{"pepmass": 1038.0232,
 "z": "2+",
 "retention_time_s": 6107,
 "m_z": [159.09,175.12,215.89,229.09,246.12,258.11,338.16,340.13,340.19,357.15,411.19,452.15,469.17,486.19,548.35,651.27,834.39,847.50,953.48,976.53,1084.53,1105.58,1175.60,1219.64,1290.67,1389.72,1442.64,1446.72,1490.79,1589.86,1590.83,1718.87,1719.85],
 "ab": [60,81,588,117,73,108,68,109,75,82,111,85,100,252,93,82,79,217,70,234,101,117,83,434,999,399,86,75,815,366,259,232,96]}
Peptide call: NNQEVTVANEEGLEFLLR
Probability: 99%
Modifications: none | Elemental formula: C89H143N25O32 | Calculated monoisotopic mass: 2074.0331 Da | Mass error: -0.6 ppm | Share of listed intensity explained: 70% | Bond coverage: 12 of 17 | Protein's organism: Streptococcus mutans | Neutral mass: 2074.032 Da
Interpreted peaks: 175.12 is y1+; 229.09 is b2+; 258.11 is internal-QE; 340.13 is b3-NH3+; 357.15 is b3+; 469.17 is b4-NH3+; 486.19 is b4+; 548.35 is y4+; 847.50 is y7+; 976.53 is y8+; 1105.58 is y9+; 1219.64 is y10+; 1290.67 is y11+; 1389.72 is y12+; 1490.79 is y13+; 1589.86 is y14+; 1718.87 is y15+

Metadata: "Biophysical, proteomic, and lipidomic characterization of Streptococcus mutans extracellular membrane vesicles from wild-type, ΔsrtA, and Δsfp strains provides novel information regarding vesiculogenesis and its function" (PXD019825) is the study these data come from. The biological material was derived from Streptococcus mutans serotype C. The protease used was trypsin. Acquisition was done on Q Exactive HF.